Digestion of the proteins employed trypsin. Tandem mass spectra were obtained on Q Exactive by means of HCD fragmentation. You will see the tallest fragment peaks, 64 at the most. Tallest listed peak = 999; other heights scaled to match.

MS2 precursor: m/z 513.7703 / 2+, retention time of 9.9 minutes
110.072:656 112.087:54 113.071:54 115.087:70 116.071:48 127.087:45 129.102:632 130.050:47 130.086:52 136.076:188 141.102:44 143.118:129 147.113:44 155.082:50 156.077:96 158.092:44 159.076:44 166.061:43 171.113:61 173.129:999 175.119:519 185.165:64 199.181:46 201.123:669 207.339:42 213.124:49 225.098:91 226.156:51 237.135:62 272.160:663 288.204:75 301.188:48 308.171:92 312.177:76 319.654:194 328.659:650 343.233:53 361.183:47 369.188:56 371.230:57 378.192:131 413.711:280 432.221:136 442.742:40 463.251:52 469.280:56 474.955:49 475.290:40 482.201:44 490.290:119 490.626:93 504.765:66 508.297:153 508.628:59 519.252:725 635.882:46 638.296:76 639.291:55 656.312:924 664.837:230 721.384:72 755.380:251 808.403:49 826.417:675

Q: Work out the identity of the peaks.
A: 110.072 imm. H, 112.087 imm. R-NH3, 143.118 internal-VA-CO, 158.092 y1-NH3, 159.076 internal-SA, 171.113 internal-VA, 173.129 a2, 175.119 y1, 201.123 b2, 225.098 internal-HS, 237.135 internal-VH, 272.160 b3, 308.171 internal-AVH, 319.654 y6-H2O 2+, 328.659 y6 2+, 343.233 a4, 361.183 y3, 369.188 y7-H2O 2+, 371.230 b4, 378.192 y7 2+, 413.711 y8 2+, 432.221 y4, 463.251 y9 2+, 504.765 p-H2O 2+, 519.252 y5, 638.296 y6-H2O, 639.291 y6-NH3, 656.312 y6, 755.380 y7, 808.403 y8-H2O, 826.417 y8

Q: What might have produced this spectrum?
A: TVAVHSAADR - confident